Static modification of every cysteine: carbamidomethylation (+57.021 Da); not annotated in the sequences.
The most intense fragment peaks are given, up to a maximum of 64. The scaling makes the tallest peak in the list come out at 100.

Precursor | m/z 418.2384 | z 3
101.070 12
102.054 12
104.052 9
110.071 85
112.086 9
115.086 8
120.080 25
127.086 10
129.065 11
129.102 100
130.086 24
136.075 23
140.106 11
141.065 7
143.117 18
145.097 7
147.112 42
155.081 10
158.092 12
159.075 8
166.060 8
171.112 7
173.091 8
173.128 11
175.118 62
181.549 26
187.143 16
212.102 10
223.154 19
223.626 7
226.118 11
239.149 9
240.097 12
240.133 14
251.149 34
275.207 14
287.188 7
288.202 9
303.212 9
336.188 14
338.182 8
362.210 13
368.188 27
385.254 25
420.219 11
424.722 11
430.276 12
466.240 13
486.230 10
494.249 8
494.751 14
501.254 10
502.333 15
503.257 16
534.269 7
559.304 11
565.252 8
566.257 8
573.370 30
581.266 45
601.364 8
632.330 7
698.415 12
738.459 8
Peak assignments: 147.11: y1, 275.21: y2, 502.33: y4, 573.37: y5, 287.19: y5++, 251.15: b2, 338.18: b3, 466.24: b5, 581.27: b6, 129.10: y1-H2O, 130.09: y1-NH3, 385.25: y3-H2O, 223.15: a2, 101.07: Imm-Q, 110.07: Imm-H
Proposed peptide: HLSAGDVAVQKK
Estimated probability: 0.99
Elemental formula: C54H93N17O17
Theoretical neutral mass: 1251.6935 Da
Intensity explained: 44%
Cleavages seen: 8 of 11
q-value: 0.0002
Organism: Homo sapiens
Order taken from the database: H1-L2, A4-G5, V9-Q10

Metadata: Organisms in this study: Escherichia coli and Homo sapiens. Sample conditions: strain: A549; material: cells; treatment: no fixation; dose: 1 mM labeling reagent; time: 30 min labeling; medium: Ham's F-12K with 10% FBS. Digestion: trypsin. Instrument = Orbitrap Eclipse; fragmentation = HCD.